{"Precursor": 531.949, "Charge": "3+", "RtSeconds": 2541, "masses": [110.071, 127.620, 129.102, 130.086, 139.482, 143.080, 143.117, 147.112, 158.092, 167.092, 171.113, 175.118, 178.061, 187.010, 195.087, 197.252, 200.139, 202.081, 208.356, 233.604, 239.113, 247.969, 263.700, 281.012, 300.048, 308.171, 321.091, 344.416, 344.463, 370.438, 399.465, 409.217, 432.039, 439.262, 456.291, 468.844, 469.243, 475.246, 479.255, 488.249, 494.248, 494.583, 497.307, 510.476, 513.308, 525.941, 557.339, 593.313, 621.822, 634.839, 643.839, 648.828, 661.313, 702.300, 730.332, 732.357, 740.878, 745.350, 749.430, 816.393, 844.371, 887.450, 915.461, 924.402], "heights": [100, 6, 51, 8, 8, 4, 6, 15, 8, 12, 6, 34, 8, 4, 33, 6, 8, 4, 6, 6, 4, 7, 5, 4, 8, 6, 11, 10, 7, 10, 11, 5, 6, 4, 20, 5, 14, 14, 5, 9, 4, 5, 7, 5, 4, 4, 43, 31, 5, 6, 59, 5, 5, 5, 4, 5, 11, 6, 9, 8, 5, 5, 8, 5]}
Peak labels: 175.118 [y1], 456.291 [y4], 557.339 [y5], 479.255 [y8^2], 593.313 [y10^2], 643.839 [y11^2], 475.246 [y12^3], 740.878 [y13^2], 171.113 [b2], 308.171 [b3], 409.217 [b4], 158.092 [y1-NH3], 439.262 [y4-NH3], 634.839 [y11-H2O^2], 732.357 [y13-NH3^2], 143.117 [a2], 525.941 [prec-H2O^3], 167.092 [internal GH-CO], 195.087 [internal GH], 239.113 [internal HT], 110.071 [immonium H]
First choice: IGHTVEREDTPAIR
Match probability: 99%
Alternative assignments: none in contention
Modified residues: none
Formula: C67H112N22O23
Share of listed intensity explained: 55%
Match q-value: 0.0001
Precursor neutral mass: 1592.825 Da

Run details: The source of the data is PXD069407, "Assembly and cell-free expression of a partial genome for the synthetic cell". The sample: material: cell-free expression reaction (PURE system); time: 16 h at 37 °C; extract: tryptic digest. Proteins were subjected to digestion with trypsin. Acquisition instrument: Q Exactive.